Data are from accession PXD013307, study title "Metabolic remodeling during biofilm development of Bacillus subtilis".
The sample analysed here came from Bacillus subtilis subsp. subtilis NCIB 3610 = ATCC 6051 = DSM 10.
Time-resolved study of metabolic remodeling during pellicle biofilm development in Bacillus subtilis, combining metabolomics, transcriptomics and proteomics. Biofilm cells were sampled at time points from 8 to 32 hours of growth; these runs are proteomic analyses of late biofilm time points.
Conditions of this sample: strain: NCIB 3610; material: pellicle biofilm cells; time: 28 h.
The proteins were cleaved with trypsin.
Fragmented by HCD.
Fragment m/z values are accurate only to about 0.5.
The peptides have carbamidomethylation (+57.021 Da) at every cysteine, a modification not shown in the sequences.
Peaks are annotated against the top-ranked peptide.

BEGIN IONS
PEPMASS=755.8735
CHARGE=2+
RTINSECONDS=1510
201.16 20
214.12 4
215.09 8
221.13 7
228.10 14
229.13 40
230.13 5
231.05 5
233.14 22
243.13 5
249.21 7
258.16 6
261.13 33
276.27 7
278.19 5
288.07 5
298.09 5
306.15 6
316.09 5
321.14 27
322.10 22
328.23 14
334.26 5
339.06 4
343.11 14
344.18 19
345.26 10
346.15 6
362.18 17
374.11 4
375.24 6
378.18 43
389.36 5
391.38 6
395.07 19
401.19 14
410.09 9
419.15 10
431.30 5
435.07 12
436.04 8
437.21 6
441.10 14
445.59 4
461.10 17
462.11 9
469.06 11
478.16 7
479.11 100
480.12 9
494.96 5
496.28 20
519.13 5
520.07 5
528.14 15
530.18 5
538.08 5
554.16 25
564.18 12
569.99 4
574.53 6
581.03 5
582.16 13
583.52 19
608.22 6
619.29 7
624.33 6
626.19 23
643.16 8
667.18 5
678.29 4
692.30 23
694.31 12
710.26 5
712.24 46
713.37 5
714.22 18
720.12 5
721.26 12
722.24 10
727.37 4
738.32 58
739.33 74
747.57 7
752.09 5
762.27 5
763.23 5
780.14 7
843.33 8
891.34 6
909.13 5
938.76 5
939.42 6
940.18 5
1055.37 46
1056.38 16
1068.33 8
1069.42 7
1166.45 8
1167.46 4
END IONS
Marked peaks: 201.16 -> a_2, 229.13 -> b_2, 258.16 -> y_2-H2O, 276.27 -> y_2, 328.23 -> b_3, 389.36 -> y_3, 619.29 -> y_5, 739.33 -> y_6-NH3, 843.33 -> y_7, 1055.37 -> y_9, 1056.38 -> y_9 13C
Top hit: IDVQPDSHTELEK (confident)
Mass error: +0.9 ppm; Matched intensity: 19%; Bond coverage: 7 of 12; Source protein: DNA translocase SftA (sftA, C0SP86); Taxon: Bacillus subtilis; Observed mass: 1509.732 Da